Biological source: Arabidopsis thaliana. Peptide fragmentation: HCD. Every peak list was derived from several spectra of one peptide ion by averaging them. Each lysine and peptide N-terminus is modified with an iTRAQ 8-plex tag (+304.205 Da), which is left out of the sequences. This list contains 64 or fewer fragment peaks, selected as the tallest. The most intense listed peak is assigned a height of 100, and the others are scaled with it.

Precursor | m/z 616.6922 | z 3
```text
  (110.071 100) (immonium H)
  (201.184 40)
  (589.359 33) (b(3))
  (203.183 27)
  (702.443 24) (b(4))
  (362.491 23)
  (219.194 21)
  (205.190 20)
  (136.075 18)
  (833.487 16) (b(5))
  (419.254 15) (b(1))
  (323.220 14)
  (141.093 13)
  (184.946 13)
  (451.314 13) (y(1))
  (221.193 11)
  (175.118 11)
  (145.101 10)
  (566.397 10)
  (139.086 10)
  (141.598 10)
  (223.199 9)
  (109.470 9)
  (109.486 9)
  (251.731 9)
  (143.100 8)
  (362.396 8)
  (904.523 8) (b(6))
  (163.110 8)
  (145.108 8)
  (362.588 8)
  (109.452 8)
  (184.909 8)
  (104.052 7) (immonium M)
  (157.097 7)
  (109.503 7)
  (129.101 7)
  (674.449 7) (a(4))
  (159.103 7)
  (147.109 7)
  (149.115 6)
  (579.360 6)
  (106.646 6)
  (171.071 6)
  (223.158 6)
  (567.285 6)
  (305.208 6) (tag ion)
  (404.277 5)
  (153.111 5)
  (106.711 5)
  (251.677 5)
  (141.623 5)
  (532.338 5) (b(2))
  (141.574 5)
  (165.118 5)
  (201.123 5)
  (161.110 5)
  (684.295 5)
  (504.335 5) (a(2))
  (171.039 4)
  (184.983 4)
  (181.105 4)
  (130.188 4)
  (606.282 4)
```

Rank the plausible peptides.
NIGIMAHIDAGK (0.99)

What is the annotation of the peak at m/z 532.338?
m/z 532.338 is labelled b(2), which refers to the first 2 residues (NI), charge 1+.

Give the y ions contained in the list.
y1.

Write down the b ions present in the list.
b1, b2, b3, b4, b5 and b6.

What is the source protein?
Elongation factor G, chloroplastic (CPEFG, Q9SI75), residues 98 to 109.